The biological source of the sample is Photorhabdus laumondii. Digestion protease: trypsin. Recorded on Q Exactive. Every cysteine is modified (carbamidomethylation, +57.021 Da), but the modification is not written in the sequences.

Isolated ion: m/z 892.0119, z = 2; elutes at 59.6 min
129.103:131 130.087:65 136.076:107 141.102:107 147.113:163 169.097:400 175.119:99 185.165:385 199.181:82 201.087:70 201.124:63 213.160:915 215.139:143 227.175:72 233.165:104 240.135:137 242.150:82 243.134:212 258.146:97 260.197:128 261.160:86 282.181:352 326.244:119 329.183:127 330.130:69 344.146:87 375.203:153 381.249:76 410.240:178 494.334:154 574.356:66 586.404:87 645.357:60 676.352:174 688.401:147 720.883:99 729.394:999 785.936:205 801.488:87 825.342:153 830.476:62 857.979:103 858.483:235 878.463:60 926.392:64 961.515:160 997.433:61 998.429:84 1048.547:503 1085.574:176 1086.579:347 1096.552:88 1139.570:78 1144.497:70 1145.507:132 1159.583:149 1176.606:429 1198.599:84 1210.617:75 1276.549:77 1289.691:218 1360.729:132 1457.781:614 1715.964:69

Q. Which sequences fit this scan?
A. VLLPAIQSCINSQVLK, 99%

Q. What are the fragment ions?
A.
129.10	y1-H2O+
130.09	y1-NH3+
141.10	PA-CO internal
147.11	y1+
169.10	PA internal
185.17	a2+
199.18	LL-CO internal
213.16	b2+
227.18	LL internal
242.15	IQ internal
260.20	y2+
282.18	LPA internal
326.24	b3+
329.18	IQS internal
410.24	PAIQ internal
494.33	b5+
574.36	y5+
688.40	y6+
720.88	y13-NH3++
729.39	y13++
785.94	y14++
801.49	y7+
961.52	y8+
1048.55	y9+
1159.58	y10-NH3+
1176.61	y10+
1289.69	y11+
1360.73	y12+
1457.78	y13+

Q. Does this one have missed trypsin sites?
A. There are none.